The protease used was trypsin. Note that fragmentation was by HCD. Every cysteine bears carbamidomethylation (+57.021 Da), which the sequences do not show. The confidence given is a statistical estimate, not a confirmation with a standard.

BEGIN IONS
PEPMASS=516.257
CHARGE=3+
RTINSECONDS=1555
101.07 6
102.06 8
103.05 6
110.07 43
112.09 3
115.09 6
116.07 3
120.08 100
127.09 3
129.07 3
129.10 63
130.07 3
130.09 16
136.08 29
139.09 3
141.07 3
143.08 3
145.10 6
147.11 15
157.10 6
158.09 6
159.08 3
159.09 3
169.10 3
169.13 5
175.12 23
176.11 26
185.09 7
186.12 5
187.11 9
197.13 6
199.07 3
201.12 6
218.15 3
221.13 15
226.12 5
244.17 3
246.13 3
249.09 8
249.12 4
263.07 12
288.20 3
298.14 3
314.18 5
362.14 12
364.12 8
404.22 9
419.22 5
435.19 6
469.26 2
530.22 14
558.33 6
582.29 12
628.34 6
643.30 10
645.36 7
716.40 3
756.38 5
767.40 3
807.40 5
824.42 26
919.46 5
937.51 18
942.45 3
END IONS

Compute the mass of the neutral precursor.
From (m/z − 1.00728) × 3 we get 1545.749 Da.

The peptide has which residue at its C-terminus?
Lysine, symbol K.

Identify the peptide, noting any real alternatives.
FTM(+15.99)DVIGGKYNSAK
Posterior probability: 0.99

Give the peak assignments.
120.08 (imm F); 129.10 (y1-H2O); 130.09 (y1-NH3); 136.08 (imm Y); 147.11 (y1); 201.12 (y2-NH3); 218.15 (y2); 221.13 (a2); 249.12 (b2); 362.14 (internal M(+15.99)DV); 364.12 (internal TM(+15.99)D); 419.22 (y4); 469.26 (y9^2+); 582.29 (y5); 767.40 (y7); 807.40 (y8-NH3); 824.42 (y8); 937.51 (y9)

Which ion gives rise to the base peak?
Peak at m/z 120.08, assigned imm F: the immonium ion of phenylalanine.

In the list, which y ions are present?
y1, y2, y4, y5, y7, y8 and y9.

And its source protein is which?
Tyrosine-protein phosphatase non-receptor type 23 (PTPN23, Q9H3S7), residues 300 to 313.

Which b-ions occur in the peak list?
b2.